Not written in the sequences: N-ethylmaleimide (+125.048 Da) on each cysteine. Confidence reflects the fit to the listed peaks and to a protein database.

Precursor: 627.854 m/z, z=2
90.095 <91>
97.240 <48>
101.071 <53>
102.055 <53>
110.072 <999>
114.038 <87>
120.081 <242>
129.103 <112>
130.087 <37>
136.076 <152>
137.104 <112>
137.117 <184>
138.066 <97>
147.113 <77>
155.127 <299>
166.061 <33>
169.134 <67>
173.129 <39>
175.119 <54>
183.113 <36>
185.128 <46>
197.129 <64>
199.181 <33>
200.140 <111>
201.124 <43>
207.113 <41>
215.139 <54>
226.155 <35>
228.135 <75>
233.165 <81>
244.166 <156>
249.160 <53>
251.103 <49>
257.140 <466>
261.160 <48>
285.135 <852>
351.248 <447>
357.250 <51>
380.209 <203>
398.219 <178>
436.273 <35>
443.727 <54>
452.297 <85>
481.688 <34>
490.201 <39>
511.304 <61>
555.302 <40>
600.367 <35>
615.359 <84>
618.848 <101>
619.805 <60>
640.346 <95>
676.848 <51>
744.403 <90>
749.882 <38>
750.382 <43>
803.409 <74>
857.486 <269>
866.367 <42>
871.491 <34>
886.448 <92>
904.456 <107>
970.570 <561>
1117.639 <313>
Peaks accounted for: 102.055 -> immonium E, 110.072 -> immonium H, 120.081 -> immonium F, 136.076 -> immonium Y, 137.117 -> y(1)-H2O, 155.127 -> y(1), 169.134 -> internal-PV-CO, 197.129 -> internal-PV, 233.165 -> internal-FI-CO, 257.140 -> a(2), 261.160 -> internal-FI, 285.135 -> b(2), 351.248 -> y(3), 380.209 -> b(3)-H2O, 398.219 -> b(3), 443.727 -> b(7)-H2O++, 452.297 -> y(4), 511.304 -> b(4), 615.359 -> y(5), 618.848 -> precursor-H2O++, 640.346 -> b(5), 744.403 -> y(6), 803.409 -> b(6), 857.486 -> y(7), 886.448 -> b(7)-H2O, 904.456 -> b(7), 970.570 -> y(8), 1117.639 -> y(9)
Plausible peptides:
  HFIIEYTPVK(+8.01) (prob. 0.99)
Modified residues: a heavy SILAC label on K10; Elemental formula: C55[13C]6H91N11[15N]2O15; Monoisotopic mass: 1253.6900 Da; Intensity explained: 75%; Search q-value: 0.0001

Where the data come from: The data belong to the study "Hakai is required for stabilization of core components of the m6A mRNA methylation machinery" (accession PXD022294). Source organism: Drosophila melanogaster. The sample: strain: S2R+; material: cells; silac mix: Hakai knockdown (heavy) vs lacZ control knockdown (light), forward. Protease for the digest: trypsin. Instrument and fragmentation method: Q Exactive Plus, HCD.